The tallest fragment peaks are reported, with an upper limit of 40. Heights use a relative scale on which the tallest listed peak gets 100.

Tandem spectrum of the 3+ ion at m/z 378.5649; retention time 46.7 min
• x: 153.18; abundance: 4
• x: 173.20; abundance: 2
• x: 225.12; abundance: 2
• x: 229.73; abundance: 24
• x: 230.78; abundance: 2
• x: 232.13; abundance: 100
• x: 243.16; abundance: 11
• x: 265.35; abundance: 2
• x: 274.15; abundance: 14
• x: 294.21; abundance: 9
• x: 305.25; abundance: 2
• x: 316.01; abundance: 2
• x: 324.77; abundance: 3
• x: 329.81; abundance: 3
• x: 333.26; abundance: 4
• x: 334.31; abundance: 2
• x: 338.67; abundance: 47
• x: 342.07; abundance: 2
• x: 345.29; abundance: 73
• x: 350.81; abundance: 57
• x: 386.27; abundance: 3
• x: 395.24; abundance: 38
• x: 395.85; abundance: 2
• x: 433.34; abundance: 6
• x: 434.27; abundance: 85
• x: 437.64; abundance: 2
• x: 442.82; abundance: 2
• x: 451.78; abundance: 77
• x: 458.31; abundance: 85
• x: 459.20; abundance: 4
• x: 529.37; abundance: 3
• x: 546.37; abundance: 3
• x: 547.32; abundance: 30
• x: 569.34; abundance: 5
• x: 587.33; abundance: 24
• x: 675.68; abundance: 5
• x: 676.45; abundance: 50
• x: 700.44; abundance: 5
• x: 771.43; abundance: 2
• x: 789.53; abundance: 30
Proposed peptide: [+304.2054]-ELELLGR 99%
Chemical formula: C43[13C]7H88N13[15N]O15
Calculated monoisotopic mass: 1132.6759 Da
Precursor mass error: -2.6 ppm
Matched intensity: 93%
Cleavages seen: 5 of 6
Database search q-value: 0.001
Measured neutral mass: 1132.673 Da
Stretches of unproven order: G6-R7
Matched peaks:
232.13	y2
345.29	y3
173.20	y3++
458.31	y4
229.73	y4++
587.33	y5
294.21	y5++
700.44	y6
350.81	y6++
434.27	b1
547.32	b2
274.15	b2++
676.45	b3
338.67	b3++
789.53	b4
395.24	b4++
451.78	b5++
569.34	y5-H2O
529.37	b2-H2O
771.43	b4-H2O
386.27	b4-H2O++
442.82	b5-H2O++
459.20	y4 isotope

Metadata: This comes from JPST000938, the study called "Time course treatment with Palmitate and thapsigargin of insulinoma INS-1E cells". Biological source: Rattus rattus. Experimental condition: material: INS-1E insulinoma cells; strain: INS-1E. Digestion: trypsin. Instrument: LTQ Orbitrap Velos; fragmentation: CID. Expect fragment mass errors of up to 0.5 m/z.